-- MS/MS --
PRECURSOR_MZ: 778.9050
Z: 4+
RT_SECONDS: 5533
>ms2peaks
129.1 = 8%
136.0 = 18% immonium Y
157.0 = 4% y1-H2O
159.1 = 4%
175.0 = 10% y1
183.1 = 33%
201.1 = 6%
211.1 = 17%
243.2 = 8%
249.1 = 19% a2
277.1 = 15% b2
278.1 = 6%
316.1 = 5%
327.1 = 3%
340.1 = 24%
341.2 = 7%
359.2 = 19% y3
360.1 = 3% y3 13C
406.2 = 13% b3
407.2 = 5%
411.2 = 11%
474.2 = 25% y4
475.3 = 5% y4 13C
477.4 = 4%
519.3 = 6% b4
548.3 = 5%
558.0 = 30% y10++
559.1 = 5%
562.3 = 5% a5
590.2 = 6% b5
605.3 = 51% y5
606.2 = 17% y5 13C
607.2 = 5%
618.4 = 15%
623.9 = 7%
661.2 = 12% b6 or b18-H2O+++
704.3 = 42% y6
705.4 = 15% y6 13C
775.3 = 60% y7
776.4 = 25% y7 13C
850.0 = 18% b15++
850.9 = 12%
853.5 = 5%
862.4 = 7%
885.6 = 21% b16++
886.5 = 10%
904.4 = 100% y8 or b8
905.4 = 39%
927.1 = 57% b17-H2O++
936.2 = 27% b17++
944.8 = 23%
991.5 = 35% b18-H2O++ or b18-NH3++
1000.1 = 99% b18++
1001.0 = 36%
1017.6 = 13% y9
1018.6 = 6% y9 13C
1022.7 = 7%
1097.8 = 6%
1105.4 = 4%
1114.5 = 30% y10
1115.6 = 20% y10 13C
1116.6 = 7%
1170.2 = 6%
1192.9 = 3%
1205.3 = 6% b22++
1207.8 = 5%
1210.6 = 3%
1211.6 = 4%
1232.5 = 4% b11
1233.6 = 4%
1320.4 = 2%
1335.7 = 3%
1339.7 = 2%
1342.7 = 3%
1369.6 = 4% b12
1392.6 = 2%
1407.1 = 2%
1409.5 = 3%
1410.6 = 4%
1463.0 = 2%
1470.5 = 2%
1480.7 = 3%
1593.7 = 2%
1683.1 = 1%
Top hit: YLELAAQDKSIHTIDATQPLEAVMDAIR 0.99
Share of listed intensity explained: 68%; Bonds covered: 17 of 27; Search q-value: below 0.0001; Residues whose order the peaks leave open: Y1-L2, A6-I11, T13-D15, L20-E21, A26-I27

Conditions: Proteins were digested with trypsin. The instrument in this experiment was Orbitrap Fusion; ions were fragmented by HCD. Fragments were measured at unit resolution, so match them within 0.5 m/z.